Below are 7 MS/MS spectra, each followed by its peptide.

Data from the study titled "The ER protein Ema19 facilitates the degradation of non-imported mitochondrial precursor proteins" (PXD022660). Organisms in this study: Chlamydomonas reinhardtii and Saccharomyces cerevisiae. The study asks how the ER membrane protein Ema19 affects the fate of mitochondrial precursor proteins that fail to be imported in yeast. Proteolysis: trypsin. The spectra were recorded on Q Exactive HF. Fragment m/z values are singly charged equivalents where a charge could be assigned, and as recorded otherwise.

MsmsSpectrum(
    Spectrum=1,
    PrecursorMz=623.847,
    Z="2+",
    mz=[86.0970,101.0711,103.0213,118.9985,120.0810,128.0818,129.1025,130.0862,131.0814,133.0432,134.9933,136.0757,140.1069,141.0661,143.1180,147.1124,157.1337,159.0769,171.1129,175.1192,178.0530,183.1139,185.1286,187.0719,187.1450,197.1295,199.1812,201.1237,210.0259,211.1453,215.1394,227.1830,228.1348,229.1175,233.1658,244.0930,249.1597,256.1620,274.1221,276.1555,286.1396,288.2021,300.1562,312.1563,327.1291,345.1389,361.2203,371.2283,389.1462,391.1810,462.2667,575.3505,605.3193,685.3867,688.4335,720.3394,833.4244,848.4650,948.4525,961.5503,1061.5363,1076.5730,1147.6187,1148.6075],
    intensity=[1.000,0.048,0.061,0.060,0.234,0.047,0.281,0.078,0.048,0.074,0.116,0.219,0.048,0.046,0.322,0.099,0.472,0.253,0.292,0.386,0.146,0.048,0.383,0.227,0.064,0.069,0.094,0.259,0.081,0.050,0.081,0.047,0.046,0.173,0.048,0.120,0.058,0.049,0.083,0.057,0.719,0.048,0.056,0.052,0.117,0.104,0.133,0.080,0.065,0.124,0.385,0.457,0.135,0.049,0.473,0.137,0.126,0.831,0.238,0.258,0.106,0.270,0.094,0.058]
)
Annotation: y1 +R at 175.1192; y3 +SV at 361.2203; y4 +T at 462.2667; y5 +I at 575.3505; y6 +L at 688.4335; y7 +C(+57.02) at 848.4650; y8 +L at 961.5503; y9 +D at 1076.5730; y10 +A at 1147.6187; b2 +VA at 171.1129; b3 +D at 286.1396; a2 at 143.1180; int. AD-28 at 159.0769; int. AD at 187.0719; int. IT-28 at 187.1450; int. IT-18 at 197.1295; int. DL-28 at 201.1237; int. IT at 215.1394; int. DL at 229.1175; int. LC(+57.02) at 274.1221; int. ADL at 300.1562; int. DLC(+57.02) at 389.1462; imm(L/I) at 86.0970; imm(C(cam)) at 133.0432
Possible sequences:
1. VADLC(+57.02)LITSVR: 99%

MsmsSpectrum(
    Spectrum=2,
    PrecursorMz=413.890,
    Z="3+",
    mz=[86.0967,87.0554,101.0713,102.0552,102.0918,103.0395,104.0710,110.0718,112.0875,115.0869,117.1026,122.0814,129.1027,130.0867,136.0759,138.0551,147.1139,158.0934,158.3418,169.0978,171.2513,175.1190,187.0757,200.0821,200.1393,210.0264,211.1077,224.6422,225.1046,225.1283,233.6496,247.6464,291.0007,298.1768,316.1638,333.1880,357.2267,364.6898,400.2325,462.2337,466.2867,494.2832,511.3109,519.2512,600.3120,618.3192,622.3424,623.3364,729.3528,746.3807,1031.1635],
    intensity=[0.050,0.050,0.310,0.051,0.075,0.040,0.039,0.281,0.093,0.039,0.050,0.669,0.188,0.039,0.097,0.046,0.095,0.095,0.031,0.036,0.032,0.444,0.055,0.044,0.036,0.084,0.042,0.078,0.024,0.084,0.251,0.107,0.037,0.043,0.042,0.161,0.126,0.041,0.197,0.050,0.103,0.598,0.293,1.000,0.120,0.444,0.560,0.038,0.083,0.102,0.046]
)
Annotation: y1 +R at 175.1190; y3 +AS at 333.1880; y4 +E at 462.2337; y5 +G at 519.2512; y6 +V at 618.3192; y7 +Q at 746.3807; b3 +RLS at 357.2267; b4 +H at 494.2832; b4^2 at 247.6464; b5 +Q at 622.3424; y1-17 at 158.0934; y3-17 at 316.1638; y6-18 at 600.3120; y7-17 at 729.3528; y7-18^2 at 364.6898; a4 at 466.2867; imm(L/I) at 86.0967; imm(Q) at 101.0713; imm(E) at 102.0552; imm(H) at 110.0718; imm(R-17) at 112.0875
Possible sequences:
1. RLSHQVGEASR: 99%

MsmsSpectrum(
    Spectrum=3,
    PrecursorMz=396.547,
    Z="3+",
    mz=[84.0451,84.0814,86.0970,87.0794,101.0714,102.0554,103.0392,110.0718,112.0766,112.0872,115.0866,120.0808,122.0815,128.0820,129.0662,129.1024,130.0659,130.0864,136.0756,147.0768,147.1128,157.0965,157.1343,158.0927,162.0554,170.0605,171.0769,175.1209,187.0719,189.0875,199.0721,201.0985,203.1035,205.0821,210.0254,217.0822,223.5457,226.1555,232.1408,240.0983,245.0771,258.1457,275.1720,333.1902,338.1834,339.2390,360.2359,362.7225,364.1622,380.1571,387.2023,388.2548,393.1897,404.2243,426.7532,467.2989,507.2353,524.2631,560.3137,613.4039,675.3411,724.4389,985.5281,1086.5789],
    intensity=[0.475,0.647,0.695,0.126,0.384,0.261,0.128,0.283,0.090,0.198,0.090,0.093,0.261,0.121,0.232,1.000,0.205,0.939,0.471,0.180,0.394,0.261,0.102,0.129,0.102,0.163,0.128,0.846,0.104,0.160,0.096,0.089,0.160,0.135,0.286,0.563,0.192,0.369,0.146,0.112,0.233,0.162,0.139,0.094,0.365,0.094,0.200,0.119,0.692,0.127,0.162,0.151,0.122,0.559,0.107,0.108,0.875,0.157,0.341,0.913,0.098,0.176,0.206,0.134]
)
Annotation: y1 +K at 147.1128; y2 +Q at 275.1720; y3 +I at 388.2548; y5 +PK at 613.4039; y8 +DEQ at 985.5281; y9 +T at 1086.5789; b2 +TT at 203.1035; y1-18 at 129.1024; y1-17 at 130.0864; y2-17 at 258.1457; y6-17 at 724.4389; y6-17^2 at 362.7225; y7-18^2 at 426.7532; int. PKI at 339.2390; int. QPKI at 467.2989; imm(E-18) at 84.0451; imm(K-17) at 84.0814; imm(L/I) at 86.0970; imm(Q) at 101.0714; imm(E) at 102.0554
Possible sequences:
1. TTDEQPKIQK: 99%

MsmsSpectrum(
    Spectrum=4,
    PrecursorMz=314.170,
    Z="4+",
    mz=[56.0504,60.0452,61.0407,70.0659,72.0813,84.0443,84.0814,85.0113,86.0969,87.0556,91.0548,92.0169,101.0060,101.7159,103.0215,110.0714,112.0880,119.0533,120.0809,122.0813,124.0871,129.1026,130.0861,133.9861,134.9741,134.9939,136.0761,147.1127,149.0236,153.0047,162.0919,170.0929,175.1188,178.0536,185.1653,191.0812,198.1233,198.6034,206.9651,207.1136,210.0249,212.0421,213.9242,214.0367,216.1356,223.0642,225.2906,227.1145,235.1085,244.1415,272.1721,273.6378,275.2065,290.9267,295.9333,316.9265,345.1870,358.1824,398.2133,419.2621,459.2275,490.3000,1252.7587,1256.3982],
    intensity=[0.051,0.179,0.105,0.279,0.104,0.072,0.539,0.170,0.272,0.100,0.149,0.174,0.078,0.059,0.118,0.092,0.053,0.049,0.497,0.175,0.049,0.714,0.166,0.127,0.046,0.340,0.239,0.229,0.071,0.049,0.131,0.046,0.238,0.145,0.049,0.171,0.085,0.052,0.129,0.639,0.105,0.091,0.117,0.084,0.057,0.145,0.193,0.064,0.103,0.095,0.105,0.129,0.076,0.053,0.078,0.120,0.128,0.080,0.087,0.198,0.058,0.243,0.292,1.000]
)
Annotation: y1 +K at 147.1127; y2 +K at 275.2065; y4 +GS at 419.2621; y5 +A at 490.3000; b2 +SR at 244.1415; b3 +N at 358.1824; b4 +T at 459.2275; y1-18 at 129.1026; y1-17 at 130.0861; b2-17 at 227.1145; a1 at 60.0452; imm(K-17) at 84.0814; imm(N) at 87.0556; imm(R-17) at 112.0880; imm(F) at 120.0809
Possible sequences:
1. SRNTASFAGSKK: 99%

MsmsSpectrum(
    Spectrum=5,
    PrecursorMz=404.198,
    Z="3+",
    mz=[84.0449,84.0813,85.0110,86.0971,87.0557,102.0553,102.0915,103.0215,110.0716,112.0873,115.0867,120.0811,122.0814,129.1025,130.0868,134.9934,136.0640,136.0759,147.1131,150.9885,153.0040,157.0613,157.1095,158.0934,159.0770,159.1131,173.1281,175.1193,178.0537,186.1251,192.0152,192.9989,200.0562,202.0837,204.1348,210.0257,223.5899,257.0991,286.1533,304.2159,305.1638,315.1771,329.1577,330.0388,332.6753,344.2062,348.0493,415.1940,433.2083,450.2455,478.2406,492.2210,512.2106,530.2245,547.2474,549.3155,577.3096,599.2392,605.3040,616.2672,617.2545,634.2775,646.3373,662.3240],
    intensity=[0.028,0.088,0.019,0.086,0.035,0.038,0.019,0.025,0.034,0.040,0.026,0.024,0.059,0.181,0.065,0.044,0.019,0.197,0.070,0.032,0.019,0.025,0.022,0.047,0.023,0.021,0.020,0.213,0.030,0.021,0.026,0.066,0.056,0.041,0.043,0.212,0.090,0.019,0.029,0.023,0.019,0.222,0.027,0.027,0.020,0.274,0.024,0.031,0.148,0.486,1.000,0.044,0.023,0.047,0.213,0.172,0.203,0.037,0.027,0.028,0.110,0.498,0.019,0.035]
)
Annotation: y1 +R at 175.1193; y3 +EE at 433.2083; y4 +N at 547.2474; y5 +S at 634.2775; b3 +RTG at 315.1771; b3^2 at 158.0934; b4 +Y at 478.2406; b5 +V at 577.3096; b6^2 +S at 332.6753; y1-18 at 157.1095; y2-18 at 286.1533; y3-18 at 415.1940; y4-17 at 530.2245; y5-18 at 616.2672; y5-17 at 617.2545; b6-18 at 646.3373; a4 at 450.2455; a5 at 549.3155; int. TG at 159.0770; int. SN at 202.0837; imm(E-18) at 84.0449; imm(N) at 87.0557; imm(E) at 102.0553; imm(R-17) at 112.0873; imm(Y) at 136.0759
Possible sequences:
1. RTGYVSNEER: 99%

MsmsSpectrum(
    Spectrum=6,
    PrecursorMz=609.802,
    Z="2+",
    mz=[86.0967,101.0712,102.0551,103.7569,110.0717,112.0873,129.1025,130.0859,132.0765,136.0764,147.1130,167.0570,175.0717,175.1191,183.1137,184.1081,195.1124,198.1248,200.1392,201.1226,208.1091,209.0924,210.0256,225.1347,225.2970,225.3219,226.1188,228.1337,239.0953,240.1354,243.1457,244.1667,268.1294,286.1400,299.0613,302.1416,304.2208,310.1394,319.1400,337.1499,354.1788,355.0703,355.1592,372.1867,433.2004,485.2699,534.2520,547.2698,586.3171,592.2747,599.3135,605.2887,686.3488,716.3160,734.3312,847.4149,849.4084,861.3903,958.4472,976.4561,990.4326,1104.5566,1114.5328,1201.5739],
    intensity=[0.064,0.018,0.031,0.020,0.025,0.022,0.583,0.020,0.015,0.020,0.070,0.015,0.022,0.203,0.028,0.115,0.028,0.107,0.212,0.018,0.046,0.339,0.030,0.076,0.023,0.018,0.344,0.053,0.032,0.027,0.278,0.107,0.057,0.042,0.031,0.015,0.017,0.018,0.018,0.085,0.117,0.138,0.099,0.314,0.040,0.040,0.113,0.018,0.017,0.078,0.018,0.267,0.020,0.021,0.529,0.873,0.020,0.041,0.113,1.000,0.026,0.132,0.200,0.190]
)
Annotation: y1 +R at 175.1191; y3 +EE at 433.2004; y4 +T at 534.2520; y5 +A at 605.2887; y6 +E at 734.3312; y7 +I at 847.4149; y8 +E at 976.4561; y9 +K at 1104.5566; b2 +NK at 243.1457; b3 +E at 372.1867; b4 +I at 485.2699; y6-18 at 716.3160; y8-18 at 958.4472; b2-18 at 225.1347; b2-17 at 226.1188; b3-18 at 354.1788; b3-17 at 355.1592; imm(L/I) at 86.0967; imm(E) at 102.0551; imm(R-17) at 112.0873
Possible sequences:
1. NKEIEATEER: 99%

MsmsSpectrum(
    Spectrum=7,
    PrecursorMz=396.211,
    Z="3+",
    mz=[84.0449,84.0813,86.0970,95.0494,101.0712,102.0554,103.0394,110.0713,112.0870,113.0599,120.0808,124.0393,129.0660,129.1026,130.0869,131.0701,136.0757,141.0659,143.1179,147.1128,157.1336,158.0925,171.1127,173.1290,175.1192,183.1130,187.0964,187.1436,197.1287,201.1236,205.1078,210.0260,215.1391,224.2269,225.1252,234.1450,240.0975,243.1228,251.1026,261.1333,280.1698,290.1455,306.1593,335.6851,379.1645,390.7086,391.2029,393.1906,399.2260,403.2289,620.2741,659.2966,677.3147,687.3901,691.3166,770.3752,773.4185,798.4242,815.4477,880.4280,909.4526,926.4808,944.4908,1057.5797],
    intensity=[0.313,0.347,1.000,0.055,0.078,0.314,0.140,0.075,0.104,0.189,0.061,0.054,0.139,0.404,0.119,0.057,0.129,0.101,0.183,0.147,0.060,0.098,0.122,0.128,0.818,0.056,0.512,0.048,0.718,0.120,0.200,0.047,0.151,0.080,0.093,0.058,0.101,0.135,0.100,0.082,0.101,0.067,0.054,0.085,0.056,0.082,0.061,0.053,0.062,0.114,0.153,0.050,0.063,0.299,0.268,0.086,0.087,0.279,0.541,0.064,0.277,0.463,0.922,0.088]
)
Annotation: y1 +R at 175.1192; y2 +D at 290.1455; y3 +L at 403.2289; y4^2 +R at 280.1698; y5 +Q at 687.3901; y6 +Q at 815.4477; y7 +E at 944.4908; y8 +L at 1057.5797; y1-17 at 158.0925; y5-17^2 at 335.6851; y6-17 at 798.4242; y6-18^2 at 399.2260; y7-18 at 926.4808; b2-18 at 225.1252; a1 at 102.0554; a2 at 215.1391; imm(E-18) at 84.0449; imm(L/I) at 86.0970; imm(Q) at 101.0712; imm(R-17) at 112.0870
Possible sequences:
1. ELEQQRLDR: 99%